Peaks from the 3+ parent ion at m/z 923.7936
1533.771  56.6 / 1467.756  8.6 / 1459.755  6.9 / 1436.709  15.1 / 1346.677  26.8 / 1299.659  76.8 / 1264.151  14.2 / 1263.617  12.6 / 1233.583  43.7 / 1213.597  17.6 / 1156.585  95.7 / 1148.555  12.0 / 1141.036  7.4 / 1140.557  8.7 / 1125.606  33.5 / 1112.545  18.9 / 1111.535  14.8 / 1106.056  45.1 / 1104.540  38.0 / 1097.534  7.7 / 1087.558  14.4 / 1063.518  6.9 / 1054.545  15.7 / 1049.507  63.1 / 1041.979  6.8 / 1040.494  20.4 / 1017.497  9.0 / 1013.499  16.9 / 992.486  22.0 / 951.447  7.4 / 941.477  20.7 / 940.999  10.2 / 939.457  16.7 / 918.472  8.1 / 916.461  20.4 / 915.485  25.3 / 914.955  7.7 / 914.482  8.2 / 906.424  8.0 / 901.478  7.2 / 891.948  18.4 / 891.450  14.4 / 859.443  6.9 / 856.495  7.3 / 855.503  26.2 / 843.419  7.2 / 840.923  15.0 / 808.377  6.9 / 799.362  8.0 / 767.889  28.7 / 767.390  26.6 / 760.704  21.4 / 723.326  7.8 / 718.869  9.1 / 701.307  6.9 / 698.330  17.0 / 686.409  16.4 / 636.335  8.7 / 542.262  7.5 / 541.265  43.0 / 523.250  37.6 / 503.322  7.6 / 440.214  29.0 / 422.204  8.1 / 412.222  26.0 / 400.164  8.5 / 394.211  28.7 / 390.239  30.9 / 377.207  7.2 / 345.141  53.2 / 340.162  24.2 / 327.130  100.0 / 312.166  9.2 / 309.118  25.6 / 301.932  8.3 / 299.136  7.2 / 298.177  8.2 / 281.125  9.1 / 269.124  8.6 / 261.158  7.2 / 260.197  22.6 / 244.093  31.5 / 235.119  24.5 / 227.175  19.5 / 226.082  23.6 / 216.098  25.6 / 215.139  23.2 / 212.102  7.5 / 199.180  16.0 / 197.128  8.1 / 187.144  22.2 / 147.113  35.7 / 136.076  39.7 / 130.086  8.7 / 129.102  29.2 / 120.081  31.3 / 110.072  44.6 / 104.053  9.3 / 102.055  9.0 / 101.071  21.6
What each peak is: 147.11 y1; 260.20 y2; 187.14 y3^2; 855.50 y7; 1299.66 y11; 1436.71 y12; 718.87 y12^2; 1533.77 y13; 767.39 y13^2; 840.92 y14^2; 891.45 y15^2; 992.49 y17^2; 1049.51 y18^2; 1106.06 y19^2; 1156.59 y20^2; 244.09 b2; 345.14 b3; 129.10 y1-18; 130.09 y1-17; 1040.49 y18-18^2; 1097.53 y19-17^2; 226.08 b2-18; 327.13 b3-18; 440.21 b4-18; 541.27 b5-18; 102.06 a1; 216.10 a2; 197.13 internal TI-18; 199.18 internal LL-28; 215.14 internal TI; 227.18 internal LL; 235.12 internal PH; 101.07 imm Q; 104.05 imm M; 110.07 imm H; 120.08 imm F; 767.89 y13^2+i; 891.95 y15^2+i
Candidate sequences:
* ENTITINCVTFPHPDTMPEQQLLK (firm)
Calculated mass: 2768.3513 Da
Mass error: +2.8 ppm
Matched intensity: 56%
Backbone bonds with an ion: 15 of 23
Organism: Mus musculus
Residues whose order the peaks leave open: E1-N2, C8-V9, P14-M17, P18-Q21

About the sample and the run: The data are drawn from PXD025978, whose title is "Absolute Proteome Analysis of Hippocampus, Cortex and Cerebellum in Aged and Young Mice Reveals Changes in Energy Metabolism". In terms of species, the sample is from Mus musculus. The protein sample was treated with trypsin for digestion. Instrument: Q Exactive HF, HCD.